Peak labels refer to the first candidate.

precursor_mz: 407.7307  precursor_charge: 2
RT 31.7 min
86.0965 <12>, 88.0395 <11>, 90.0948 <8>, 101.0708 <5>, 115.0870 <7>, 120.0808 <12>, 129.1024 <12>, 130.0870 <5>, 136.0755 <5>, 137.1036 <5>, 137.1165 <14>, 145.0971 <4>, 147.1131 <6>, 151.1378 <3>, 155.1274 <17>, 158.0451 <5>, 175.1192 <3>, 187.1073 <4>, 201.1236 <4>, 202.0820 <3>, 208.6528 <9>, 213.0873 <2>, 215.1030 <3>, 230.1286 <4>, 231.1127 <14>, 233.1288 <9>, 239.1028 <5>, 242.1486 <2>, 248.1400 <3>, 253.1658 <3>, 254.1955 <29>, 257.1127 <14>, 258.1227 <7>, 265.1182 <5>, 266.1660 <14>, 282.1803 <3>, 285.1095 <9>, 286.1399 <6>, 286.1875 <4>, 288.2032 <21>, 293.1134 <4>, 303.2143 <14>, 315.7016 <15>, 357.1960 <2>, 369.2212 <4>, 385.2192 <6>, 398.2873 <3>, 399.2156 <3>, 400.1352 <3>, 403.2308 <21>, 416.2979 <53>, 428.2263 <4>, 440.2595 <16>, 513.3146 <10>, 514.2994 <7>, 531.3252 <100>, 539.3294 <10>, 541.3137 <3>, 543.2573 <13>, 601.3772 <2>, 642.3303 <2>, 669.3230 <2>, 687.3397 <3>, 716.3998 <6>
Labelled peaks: 155.1274 y_1, 254.1955 y_2, 369.2212 y_3, 440.2595 y_4, 539.3294 y_5, 137.1165 y_1-H2O, 258.1227 b_2-H2O, 357.1960 b_3-H2O, 428.2263 b_4-H2O, 543.2573 b_5-H2O, 642.3303 b_6-H2O, 101.0708 a_1, 248.1400 a_2, 399.2156 parent-NH3²⁺, 286.1399 VAD internal, 88.0395 imm(D), 120.0808 imm(F)
First choice: QFVADVK[Label:13C(6)15N(2)] (very high)
Chemical formula: C31[13C]6H59N7[15N]2O11; Calculated monoisotopic mass: 813.4476 Da; Precursor mass error: -0.9 ppm; Protein's organism: Homo sapiens

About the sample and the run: The biological material was derived from Homo sapiens. Digestion enzyme: trypsin. Instrument used: Q Exactive Plus. Fragmentation used: HCD.